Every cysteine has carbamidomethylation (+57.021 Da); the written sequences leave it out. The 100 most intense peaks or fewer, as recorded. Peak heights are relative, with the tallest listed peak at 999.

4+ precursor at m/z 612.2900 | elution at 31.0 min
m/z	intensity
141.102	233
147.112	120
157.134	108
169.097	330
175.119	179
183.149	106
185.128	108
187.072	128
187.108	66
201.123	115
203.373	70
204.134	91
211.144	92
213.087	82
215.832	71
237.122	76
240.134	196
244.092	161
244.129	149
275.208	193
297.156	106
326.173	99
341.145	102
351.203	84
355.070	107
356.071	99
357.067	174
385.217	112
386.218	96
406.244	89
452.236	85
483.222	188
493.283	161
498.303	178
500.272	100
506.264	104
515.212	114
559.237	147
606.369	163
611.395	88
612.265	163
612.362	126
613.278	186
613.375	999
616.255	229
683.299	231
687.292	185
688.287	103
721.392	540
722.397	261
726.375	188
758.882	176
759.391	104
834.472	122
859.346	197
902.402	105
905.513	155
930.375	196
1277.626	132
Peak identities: 721.39 (y6), 169.10 (internal-AP), 722.40 (y6 iso1), 141.10 (internal-AP-CO), 616.26 (b6), 859.35 (b9), 930.38 (b10), 240.13 (internal-APA), 275.21 (y2), 483.22 (internal-PAAGGE), 687.29 (b7), 758.88 (y15²⁺), 606.37 (y5), 244.09 (internal-GAD), 493.28 (y4), 905.51 (y8), 244.13 (b2), 559.24 (b5), 1277.63 (y12), 187.07 (internal-DA), 834.47 (y7), 147.11 (y1), 201.12 (internal-LS), 185.13 (internal-AI), 157.13 (internal-AI-CO), 297.16 (internal-GAPA), 506.26 (y15³⁺), 341.15 (b3-H2O), 406.24 (y3)
Peptide candidates:
  KDDAEGADGAPAAGGEEAIDLSMKK (99%)
PTMs: none | Elemental formula: C100H164N28O41S | Precursor mass error: -0.8 ppm | Intensity explained: 54% | Backbone bonds with an ion: 15 of 24 | Order not shown by the fragments: K1-D2, D3-E5, D8-G9, P11-A13, G14-E17

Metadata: Sample species: Madurella mycetomatis. Sample conditions: strain: MM55; material: mycelia; treatment: iron limitation; time: 7 days; medium: iron-deplete yeast nitrogen base with glucose and glutamine, pH 6.5; extract: SDS lysate, FASP tryptic digest. Protein cleavage by trypsin. These are HCD spectra acquired on Q Exactive.